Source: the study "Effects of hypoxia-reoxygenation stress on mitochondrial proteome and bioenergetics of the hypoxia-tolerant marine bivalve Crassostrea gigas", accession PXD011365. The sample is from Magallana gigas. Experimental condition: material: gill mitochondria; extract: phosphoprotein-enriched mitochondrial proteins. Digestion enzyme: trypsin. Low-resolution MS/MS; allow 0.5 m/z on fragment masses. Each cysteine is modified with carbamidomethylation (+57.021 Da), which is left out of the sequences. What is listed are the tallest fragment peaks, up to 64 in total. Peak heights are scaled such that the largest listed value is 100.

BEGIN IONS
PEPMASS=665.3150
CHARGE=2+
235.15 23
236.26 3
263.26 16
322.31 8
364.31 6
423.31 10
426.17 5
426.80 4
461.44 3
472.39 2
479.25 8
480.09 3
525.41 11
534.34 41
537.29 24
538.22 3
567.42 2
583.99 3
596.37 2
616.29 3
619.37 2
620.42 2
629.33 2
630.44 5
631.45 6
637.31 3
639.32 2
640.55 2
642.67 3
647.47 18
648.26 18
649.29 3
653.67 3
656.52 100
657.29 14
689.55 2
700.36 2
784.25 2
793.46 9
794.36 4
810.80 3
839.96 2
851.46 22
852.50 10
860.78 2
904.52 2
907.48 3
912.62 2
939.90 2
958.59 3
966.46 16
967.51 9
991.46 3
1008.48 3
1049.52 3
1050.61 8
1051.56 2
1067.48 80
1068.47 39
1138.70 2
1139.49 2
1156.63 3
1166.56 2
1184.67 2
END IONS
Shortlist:
* YVTDWQNTFR, probability 0.99
Modified residues: none | Calculated monoisotopic mass: 1328.6149 Da | Bond coverage: 7 of 9 | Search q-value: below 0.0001 | Precursor neutral mass: 1328.615 Da | Order not fixed by the main ion series: W5-Q6, F9-R10
What each peak is:
235.15,a2
263.26,b2
322.31,y2
364.31,b3
423.31,y3
426.17,y6 2+
479.25,b4
480.09,b4 iso1
525.41,y8-H2O 2+
534.34,y8 2+
537.29,y4
538.22,y4 iso1
583.99,y9 2+
637.31,a5
647.47,y5-H2O or b5-H2O
656.52,p-H2O 2+
793.46,b6
794.36,b6 iso1
851.46,y6
852.50,y6 iso1
907.48,b7
966.46,y7
967.51,y7 iso1
991.46,b8-NH3
1008.48,b8
1049.52,y8-H2O
1050.61,y8-NH3
1051.56,y8-NH3 iso1
1067.48,y8
1068.47,y8 iso1